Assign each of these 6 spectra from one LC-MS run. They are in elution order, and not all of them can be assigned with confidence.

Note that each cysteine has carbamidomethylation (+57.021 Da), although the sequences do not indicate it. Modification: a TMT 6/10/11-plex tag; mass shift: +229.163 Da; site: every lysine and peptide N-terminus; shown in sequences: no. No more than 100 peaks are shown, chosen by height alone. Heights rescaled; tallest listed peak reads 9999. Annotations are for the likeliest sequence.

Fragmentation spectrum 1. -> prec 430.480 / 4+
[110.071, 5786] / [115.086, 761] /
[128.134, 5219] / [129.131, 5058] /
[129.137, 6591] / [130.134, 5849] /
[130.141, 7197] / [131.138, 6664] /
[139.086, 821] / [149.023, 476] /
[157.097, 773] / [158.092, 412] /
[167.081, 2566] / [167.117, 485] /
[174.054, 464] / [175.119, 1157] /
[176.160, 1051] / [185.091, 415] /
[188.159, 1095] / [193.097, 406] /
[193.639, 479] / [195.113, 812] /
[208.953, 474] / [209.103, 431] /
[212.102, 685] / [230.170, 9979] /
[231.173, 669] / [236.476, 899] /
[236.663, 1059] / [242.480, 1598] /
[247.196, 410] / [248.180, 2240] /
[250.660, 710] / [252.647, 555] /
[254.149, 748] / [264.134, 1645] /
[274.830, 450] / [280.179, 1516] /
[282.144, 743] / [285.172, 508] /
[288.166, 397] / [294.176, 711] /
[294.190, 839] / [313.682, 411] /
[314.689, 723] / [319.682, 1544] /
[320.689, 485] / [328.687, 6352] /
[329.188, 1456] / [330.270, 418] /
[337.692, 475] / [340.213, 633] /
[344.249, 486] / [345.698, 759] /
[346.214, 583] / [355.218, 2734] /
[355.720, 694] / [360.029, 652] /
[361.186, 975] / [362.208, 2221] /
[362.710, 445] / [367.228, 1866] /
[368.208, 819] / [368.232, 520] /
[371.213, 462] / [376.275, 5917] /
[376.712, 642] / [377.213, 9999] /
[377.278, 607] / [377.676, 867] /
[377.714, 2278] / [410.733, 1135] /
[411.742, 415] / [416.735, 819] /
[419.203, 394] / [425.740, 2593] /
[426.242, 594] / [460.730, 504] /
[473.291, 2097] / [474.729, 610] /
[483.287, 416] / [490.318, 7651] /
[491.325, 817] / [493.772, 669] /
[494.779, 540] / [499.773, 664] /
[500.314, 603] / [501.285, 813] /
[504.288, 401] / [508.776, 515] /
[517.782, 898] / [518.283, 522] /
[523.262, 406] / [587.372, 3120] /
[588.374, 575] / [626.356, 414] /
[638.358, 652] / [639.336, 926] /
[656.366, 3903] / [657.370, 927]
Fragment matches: y1 376.275, y2 490.318, y3 587.372, y3^2+ 294.190, y7^2+ 483.287, b1^2+ 193.639, b2 500.314, b2^2+ 250.660, b3^2+ 294.176, b4^2+ 377.676, b6^2+ 474.729, b7^2+ 523.262, y2-17 473.291, b3-18^2+ 285.172, b4-98 656.366, b4-98^2+ 328.687, b5-98^2+ 377.213, b6-98^2+ 425.740, b8-98^2+ 517.782, PS-28 internal 157.097, PS-18 internal 167.081, PP-28 internal 167.117, PS internal 185.091, PP internal 195.113, PN internal 212.102, PPS-18 internal 264.134, PPS internal 282.144, whole tag 230.170, reporter 128.134, reporter 129.131, reporter 129.137, reporter 130.134, reporter 130.141, reporter 131.138, whole tag iso1 231.173, b4-98^2+ iso1 329.188, y1 iso1 377.278, b5-98^2+ iso1 377.714, b6-98^2+ iso1 426.242, y2 iso1 491.325, b8-98^2+ iso1 518.283, y3 iso1 588.374, b4-98 iso1 657.370
Ranked matches:
  RNSS[+79.9663]PPPSPNK | moderate
  RNS[+79.9663]SPPPSPNK | very weak
The fragments leave the site open.

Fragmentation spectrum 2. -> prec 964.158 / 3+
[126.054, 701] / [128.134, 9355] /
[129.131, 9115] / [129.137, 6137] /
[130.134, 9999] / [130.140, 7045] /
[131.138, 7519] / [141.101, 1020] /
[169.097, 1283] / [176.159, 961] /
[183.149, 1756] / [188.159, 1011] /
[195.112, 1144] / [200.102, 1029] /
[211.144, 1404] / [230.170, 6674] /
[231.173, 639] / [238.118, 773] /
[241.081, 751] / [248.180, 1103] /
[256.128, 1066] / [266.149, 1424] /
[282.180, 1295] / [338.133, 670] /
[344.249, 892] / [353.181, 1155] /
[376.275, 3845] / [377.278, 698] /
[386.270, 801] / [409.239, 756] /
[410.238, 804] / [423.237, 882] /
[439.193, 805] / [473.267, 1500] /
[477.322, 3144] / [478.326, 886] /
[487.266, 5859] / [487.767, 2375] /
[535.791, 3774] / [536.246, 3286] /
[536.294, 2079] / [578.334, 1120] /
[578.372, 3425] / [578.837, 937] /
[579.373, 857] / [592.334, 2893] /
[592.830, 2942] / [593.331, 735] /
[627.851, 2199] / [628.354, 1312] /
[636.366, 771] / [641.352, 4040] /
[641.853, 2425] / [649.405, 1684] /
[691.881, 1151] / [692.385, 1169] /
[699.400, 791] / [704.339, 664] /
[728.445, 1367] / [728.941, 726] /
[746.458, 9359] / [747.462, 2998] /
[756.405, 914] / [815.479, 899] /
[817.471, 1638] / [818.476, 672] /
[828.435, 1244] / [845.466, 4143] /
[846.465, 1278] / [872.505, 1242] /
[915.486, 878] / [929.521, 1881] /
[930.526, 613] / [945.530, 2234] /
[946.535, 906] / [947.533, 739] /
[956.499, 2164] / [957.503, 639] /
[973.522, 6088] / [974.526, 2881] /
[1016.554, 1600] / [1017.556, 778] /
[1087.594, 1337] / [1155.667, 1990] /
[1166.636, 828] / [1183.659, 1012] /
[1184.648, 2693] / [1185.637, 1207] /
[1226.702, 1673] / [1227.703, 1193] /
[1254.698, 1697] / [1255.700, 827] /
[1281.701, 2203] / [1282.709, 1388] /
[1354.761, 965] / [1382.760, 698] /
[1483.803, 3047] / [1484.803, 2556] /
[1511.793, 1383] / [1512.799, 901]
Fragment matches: y1 376.275, y2 477.322, y3 578.372, y4 649.405, y5 746.458, b1 386.270, b6 845.466, b6^2+ 423.237, b7 973.522, b7^2+ 487.266, b8^2+ 535.791, b9 1183.659, b9^2+ 592.334, b10 1254.698, b10^2+ 627.851, b11 1382.760, b11^2+ 691.881, b12 1511.793, b12^2+ 756.405, y5-18 728.445, y6-98 815.479, y7-98 872.505, y8-98 929.521, y9-98 1016.554, y10-98 1087.594, y11-98 1184.648, y11-98^2+ 592.830, y12-98 1281.701, y12-98^2+ 641.352, b5-17 699.400, b6-17 828.435, b7-17 956.499, b9-17 1166.636, a6 817.471, a7 945.530, a9 1155.667, a10 1226.702, a11 1354.761, a12 1483.803, PA-28 internal 141.101, PA internal 169.097, PL-28 internal 183.149, PP internal 195.112, AQ internal 200.102, PL internal 211.144, PAS-18 internal 238.118, PAS internal 256.128, PPA internal 266.149, PLA internal 282.180, PPAS internal 353.181, QPLA internal 410.238, whole tag 230.170, reporter 128.134, reporter 129.131, reporter 129.137, reporter 130.134, reporter 130.140, reporter 131.138, whole tag iso1 231.173, y1 iso1 377.278, y2 iso1 478.326, b7^2+ iso1 487.767, b8^2+ iso1 536.294, y3 iso1 579.373, y11-98^2+ iso1 593.331, b10^2+ iso1 628.354, y12-98^2+ iso1 641.853, b11^2+ iso1 692.385, y5 iso1 747.462, a6 iso1 818.476, b6 iso1 846.465, y8-98 iso1 930.526, a7 iso1 946.535, a7 iso2 947.533, b7-17 iso1 957.503, b7 iso1 974.526, y9-98 iso1 1017.556, a10 iso1 1227.703, b10 iso1 1255.700, y12-98 iso1 1282.709, a12 iso1 1484.803, b12 iso1 1512.799
Ranked matches:
  RATASEQPLAQEPPASGGS[+79.9663]PATTK | very strong

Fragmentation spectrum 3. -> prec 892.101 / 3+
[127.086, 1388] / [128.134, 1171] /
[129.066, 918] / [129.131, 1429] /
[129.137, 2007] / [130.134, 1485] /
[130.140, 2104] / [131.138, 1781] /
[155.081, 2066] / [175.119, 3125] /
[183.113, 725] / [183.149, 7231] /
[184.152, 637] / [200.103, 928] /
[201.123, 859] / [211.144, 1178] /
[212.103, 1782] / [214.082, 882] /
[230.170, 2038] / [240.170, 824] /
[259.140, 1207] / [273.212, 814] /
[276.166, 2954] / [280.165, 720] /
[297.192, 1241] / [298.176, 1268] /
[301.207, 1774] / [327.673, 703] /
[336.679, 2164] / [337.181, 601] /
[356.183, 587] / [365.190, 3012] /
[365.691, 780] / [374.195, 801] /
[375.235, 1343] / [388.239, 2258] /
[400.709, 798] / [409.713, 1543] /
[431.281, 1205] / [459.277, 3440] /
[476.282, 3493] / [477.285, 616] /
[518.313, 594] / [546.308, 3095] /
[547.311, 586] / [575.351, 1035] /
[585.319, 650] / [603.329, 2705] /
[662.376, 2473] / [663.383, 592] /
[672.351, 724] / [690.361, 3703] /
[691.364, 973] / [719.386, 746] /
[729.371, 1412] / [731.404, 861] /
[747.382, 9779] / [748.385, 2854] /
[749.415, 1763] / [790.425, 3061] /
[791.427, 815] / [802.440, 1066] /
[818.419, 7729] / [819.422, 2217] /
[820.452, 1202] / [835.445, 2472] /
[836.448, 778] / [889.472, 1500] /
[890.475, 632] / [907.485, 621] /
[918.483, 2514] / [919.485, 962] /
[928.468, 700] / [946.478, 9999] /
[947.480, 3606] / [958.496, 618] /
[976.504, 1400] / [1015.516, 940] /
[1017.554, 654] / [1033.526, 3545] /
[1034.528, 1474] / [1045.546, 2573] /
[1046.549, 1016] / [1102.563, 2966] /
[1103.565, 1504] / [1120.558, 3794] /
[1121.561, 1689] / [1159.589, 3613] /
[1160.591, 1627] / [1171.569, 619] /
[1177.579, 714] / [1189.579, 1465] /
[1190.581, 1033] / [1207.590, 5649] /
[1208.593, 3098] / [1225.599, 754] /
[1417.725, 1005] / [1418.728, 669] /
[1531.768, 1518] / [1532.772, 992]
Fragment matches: y1 175.119, y2 276.166, y3 375.235, y4 476.282, y5 575.351, y6 662.376, y7 749.415, y8 820.452, y9 907.485, b1 301.207, b2 388.239, b3 459.277, b4 546.308, b5 603.329, b6 690.361, b7 747.382, b8 818.419, b9 946.478, b10 1045.546, b11 1102.563, b12 1159.589, y2-17 259.140, y7-18 731.404, y8-18 802.440, y9-18 889.472, y10-98 976.504, y11-98 1033.526, y12-98 1120.558, y13-98 1207.590, y15-98 1417.725, y17-98 1531.768, b5-18 585.319, b6-18 672.351, b7-18 729.371, b9-18 928.468, a1 273.212, a3 431.281, a4 518.313, a7 719.386, a8 790.425, a9 918.483, a10 1017.554, GP-28 internal 127.086, GA internal 129.066, GP internal 155.081, IS-18 internal 183.113, PI-28 internal 183.149, AQ internal 200.103, IS internal 201.123, PI internal 211.144, GGP internal 212.103, PIS-18 internal 280.165, PIS internal 298.176, whole tag 230.170, reporter 128.134, reporter 129.131, reporter 129.137, reporter 130.134, reporter 130.140, reporter 131.138, PI-28 internal iso1 184.152, y4 iso1 477.285, b4 iso1 547.311, y6 iso1 663.383, b6 iso1 691.364, b7 iso1 748.385, a8 iso1 791.427, b8 iso1 819.422, y9-18 iso1 890.475, a9 iso1 919.485, b9 iso1 947.480, y11-98 iso1 1034.528, b10 iso1 1046.549, b11 iso1 1103.565, y12-98 iso1 1121.561, b12 iso1 1160.591, y13-98 iso1 1208.593, y15-98 iso1 1418.728, y17-98 iso1 1532.772
Ranked matches:
  ASASGSGAQVGGPISSGS[+79.9663]SASSVTVTR | weak
  ASASGSGAQVGGPISSGSS[+79.9663]ASSVTVTR | weak
The fragments leave the site open.

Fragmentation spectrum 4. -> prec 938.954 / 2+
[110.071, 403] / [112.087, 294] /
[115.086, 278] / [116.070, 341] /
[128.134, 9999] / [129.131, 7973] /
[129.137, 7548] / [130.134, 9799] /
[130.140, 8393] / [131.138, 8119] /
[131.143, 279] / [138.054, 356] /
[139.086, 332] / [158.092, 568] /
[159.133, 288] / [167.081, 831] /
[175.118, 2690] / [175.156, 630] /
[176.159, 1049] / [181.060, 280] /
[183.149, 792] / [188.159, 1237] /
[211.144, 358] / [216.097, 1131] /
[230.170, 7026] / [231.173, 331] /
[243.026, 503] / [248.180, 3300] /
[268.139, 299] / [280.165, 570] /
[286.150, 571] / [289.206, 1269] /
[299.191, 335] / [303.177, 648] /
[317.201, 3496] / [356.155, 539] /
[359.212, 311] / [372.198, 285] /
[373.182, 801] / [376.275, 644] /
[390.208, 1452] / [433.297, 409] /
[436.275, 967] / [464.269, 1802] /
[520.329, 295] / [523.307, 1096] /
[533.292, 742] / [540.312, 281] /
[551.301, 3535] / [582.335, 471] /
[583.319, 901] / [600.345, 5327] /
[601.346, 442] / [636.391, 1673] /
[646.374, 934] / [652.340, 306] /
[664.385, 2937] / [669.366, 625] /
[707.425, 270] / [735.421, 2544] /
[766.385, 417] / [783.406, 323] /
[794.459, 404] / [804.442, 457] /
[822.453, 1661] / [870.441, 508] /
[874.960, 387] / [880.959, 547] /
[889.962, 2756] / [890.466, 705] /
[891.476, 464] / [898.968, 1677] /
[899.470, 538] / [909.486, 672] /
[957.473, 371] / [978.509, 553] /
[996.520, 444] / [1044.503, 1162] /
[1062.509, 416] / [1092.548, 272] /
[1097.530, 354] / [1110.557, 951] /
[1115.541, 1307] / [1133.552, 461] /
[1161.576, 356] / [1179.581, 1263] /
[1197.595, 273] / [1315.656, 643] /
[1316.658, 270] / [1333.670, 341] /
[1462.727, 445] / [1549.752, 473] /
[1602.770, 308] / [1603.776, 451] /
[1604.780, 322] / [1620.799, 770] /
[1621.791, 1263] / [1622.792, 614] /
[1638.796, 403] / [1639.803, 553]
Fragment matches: y1 175.118, y2 303.177, y3 390.208, y5 600.345, b1 317.201, b2 464.269, b3 551.301, b4 664.385, b5 735.421, b6 822.453, b7 909.486, b8 996.520, b9 1110.557, y1-17 158.092, y2-17 286.150, y3-18 372.198, y3-17 373.182, y5-18 582.335, y5-17 583.319, y6-98 669.366, y7-98 783.406, y8-98 870.441, y9-98 957.473, y10-98 1044.503, y11-98 1115.541, y13-98 1315.656, y14-98 1462.727, b3-18 533.292, b4-18 646.374, b6-18 804.442, b8-18 978.509, b9-18 1092.548, b10-98 1179.581, a1 289.206, a2 436.275, a3 523.307, a4 636.391, a5 707.425, a6 794.459, precursor-98^2+ 889.962, PI-28 internal 183.149, PI internal 211.144, SQ internal 216.097, immonium R-17 112.087, whole tag 230.170, reporter 128.134, reporter 129.131, reporter 129.137, reporter 130.134, reporter 130.140, reporter 131.138, reporter 131.143, whole tag iso1 231.173, y5 iso1 601.346, precursor-98^2+ iso1 890.466, y13-98 iso1 1316.658
Ranked matches:
  SFSLASSSNS[+79.9663]PISQR | very strong

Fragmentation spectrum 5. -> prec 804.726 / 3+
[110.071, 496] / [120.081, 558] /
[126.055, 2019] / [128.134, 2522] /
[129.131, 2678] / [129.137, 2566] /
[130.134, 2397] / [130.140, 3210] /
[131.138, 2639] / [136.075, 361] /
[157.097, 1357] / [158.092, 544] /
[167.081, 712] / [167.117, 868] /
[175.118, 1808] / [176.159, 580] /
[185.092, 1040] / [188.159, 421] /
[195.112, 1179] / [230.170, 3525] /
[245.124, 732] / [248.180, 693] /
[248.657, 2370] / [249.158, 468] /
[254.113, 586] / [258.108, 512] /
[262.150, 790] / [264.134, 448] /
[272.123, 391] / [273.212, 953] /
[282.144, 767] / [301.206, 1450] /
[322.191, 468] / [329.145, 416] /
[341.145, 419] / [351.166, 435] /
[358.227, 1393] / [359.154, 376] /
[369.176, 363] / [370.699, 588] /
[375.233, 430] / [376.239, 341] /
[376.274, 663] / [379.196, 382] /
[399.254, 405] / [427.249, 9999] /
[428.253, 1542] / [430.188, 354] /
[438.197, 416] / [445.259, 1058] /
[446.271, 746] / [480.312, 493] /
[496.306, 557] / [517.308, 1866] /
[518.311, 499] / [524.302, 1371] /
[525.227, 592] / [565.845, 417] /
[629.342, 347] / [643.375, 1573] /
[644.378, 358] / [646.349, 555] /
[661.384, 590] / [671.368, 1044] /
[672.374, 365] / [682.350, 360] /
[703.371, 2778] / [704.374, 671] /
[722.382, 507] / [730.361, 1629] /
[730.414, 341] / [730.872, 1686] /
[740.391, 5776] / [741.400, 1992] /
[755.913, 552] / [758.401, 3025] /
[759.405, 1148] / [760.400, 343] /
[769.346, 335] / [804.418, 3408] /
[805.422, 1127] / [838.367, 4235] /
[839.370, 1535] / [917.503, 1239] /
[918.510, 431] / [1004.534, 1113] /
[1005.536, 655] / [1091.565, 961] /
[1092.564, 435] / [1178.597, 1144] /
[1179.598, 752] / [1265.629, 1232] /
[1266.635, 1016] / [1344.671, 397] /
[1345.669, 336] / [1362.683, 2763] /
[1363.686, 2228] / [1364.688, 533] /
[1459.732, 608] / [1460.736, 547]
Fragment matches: y1 175.118, y2 262.150, y3 375.233, y4 446.271, y5 517.308, y6 646.349, y7 703.371, y9 917.503, y10 1004.534, y11 1091.565, y12 1178.597, y13 1265.629, y14 1362.683, y15 1459.732, b1 301.206, b2 358.227, b3 525.227, b5 769.346, y1-17 158.092, y2-17 245.124, y14-18 1344.671, b3-98 427.249, b4-98 524.302, b5-98 671.368, b6-98 758.401, b6-18 838.367, a1 273.212, SP-28 internal 157.097, SP-18 internal 167.081, PP-28 internal 167.117, SP internal 185.092, PP internal 195.112, PSS-18 internal 254.113, GEA internal 258.108, SPP-18 internal 264.134, PSS internal 272.123, SPP internal 282.144, GEAA internal 329.145, PSSS internal 359.154, PPSS internal 369.176, SPPP internal 379.196, immonium F 120.081, whole tag 230.170, reporter 128.134, reporter 129.131, reporter 129.137, reporter 130.134, reporter 130.140, reporter 131.138, b3-98 iso1 428.253, y5 iso1 518.311, b5-98 iso1 672.374, y7 iso1 704.374, b6-98 iso1 759.405, b6-18 iso1 839.370, y9 iso1 918.510, y10 iso1 1005.536, y11 iso1 1092.564, y12 iso1 1179.598, y13 iso1 1266.635, y14-18 iso1 1345.669, y14 iso1 1363.686, y14 iso2 1364.688, y15 iso1 1460.736
Ranked matches:
  AGS[+79.9663]PFSPPPSSSSLTGEAAISR | very strong

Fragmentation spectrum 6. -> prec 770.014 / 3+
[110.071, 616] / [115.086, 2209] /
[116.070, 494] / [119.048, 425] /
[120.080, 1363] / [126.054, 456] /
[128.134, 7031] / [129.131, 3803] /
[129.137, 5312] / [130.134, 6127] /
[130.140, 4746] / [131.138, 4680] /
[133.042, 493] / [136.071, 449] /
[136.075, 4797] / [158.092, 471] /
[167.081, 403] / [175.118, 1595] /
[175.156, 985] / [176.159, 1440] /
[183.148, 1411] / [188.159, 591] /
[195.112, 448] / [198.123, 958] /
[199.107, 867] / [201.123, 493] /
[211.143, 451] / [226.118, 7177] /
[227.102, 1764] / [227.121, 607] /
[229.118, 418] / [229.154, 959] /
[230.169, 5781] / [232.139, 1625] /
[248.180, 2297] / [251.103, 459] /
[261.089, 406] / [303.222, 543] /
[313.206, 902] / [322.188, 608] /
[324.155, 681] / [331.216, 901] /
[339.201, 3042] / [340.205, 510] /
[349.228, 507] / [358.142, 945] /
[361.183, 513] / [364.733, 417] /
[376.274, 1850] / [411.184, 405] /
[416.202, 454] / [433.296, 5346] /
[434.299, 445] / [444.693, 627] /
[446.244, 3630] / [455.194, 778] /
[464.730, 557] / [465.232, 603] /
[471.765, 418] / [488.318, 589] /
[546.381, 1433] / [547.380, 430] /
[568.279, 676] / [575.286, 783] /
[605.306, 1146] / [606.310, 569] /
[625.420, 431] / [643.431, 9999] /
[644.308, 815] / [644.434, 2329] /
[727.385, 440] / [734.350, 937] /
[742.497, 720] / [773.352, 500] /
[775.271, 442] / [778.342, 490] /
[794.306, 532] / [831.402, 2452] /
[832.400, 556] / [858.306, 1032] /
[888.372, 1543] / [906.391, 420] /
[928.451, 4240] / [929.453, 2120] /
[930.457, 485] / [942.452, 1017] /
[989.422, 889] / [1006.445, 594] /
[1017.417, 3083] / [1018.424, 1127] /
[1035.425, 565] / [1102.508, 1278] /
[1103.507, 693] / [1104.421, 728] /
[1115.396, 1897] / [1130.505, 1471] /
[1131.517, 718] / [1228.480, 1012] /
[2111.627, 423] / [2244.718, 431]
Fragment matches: y1 175.118, y2 232.139, y3 361.183, y5 605.306, y6 734.350, y7 831.402, y7^2+ 416.202, y8 928.451, y8^2+ 464.730, b1 411.184, b4 775.271, b7 1104.421, y1-17 158.092, b5-98 778.342, b5-18 858.306, b7-98 1006.445, PPE internal 324.155, PEM internal 358.142, PPEM internal 455.194, PPEMI internal 568.279, immonium C(cam) 133.042, immonium Y 136.075, whole tag 230.169, reporter 128.134, reporter 129.131, reporter 129.137, reporter 130.134, reporter 130.140, reporter 131.138, y8^2+ iso1 465.232, y5 iso1 606.310, y7 iso1 832.400, y8 iso1 929.453, y8 iso2 930.457
Ranked matches:
  T[+79.9663]M[+15.9949]CGTLDYLPPEMIEGR | very strong

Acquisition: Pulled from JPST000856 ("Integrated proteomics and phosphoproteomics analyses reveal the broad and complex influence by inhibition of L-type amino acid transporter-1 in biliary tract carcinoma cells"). Sampled organism(s): Homo sapiens. Recorded for this sample: strain: KKU-213; material: biliary tract cancer cells; extract: IMAC phosphopeptide enrichment. Protease used: trypsin. Recorded on Q Exactive.